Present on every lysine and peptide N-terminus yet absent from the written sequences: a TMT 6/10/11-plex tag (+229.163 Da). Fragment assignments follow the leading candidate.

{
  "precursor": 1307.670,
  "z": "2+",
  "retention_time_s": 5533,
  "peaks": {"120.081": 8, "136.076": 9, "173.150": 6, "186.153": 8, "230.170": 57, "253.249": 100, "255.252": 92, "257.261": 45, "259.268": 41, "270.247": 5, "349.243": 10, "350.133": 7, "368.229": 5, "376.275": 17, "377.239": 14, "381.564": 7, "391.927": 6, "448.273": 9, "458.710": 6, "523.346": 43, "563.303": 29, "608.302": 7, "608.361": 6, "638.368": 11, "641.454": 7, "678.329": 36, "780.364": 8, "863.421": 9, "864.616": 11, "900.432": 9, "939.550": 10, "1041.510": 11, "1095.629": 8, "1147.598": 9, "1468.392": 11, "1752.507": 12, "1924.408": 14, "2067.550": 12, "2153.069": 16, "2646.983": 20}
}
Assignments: 376.275 [y1] | 523.346 [y2] | 638.368 [y3] | 1095.629 [y8] | 377.239 [b1] | 448.273 [b2] | 563.303 [b3] | 678.329 [b4] | 1041.510 [b7] | 349.243 [a1] | 120.081 [Imm-F] | 136.076 [Imm-Y] | 230.170 [cleaved tag]
Top hit: FADDSYIDSYISTIGVDFK
Match confidence: favoured, 65%
Lower-ranked matches: FADDSYLDSYISTIGVDFK (outside chance, 35%)
Precursor neutral mass: 2613.325 Da

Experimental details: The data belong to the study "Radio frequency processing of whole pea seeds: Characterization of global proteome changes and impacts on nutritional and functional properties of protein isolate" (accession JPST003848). The material is from Lathyrus oleraceus subsp. oleraceus. Conditions of this sample: material: seed protein isolate. The digestion used trypsin. The instrument in this experiment was Q Exactive.